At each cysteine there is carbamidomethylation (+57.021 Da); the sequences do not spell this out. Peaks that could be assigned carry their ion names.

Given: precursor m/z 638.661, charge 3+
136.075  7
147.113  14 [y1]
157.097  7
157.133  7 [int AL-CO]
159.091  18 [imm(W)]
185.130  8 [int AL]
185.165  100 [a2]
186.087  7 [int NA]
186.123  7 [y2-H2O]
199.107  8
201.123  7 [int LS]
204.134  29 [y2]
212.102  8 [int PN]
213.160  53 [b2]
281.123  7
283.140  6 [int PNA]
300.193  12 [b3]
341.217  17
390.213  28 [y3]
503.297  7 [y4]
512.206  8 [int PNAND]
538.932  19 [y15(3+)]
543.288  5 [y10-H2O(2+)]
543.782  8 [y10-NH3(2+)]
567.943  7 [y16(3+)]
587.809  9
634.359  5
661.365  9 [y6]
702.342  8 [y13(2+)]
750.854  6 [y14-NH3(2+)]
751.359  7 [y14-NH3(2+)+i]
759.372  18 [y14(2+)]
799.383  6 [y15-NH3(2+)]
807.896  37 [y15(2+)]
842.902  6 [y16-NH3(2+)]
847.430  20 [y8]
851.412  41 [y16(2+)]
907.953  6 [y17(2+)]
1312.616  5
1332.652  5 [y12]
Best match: VLSPNANDQKGESALWGK
Conf.: high, 99%
Not ruled out: none close
Elemental formula: C83H132N24O28
Theoretical neutral mass: 1912.9643 Da
Bonds covered: 12 of 17
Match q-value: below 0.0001
From protein: Eukaryotic translation initiation factor 3 subunit E (TRIADDRAFT_50473, B3S263)
Residues: 158-175

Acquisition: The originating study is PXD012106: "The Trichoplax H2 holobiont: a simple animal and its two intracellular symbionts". Sample origin: Trichoplax sp. H2. Sample conditions: material: whole animals. The protease used was trypsin. The spectra come from Q Exactive, and fragmentation was by HCD.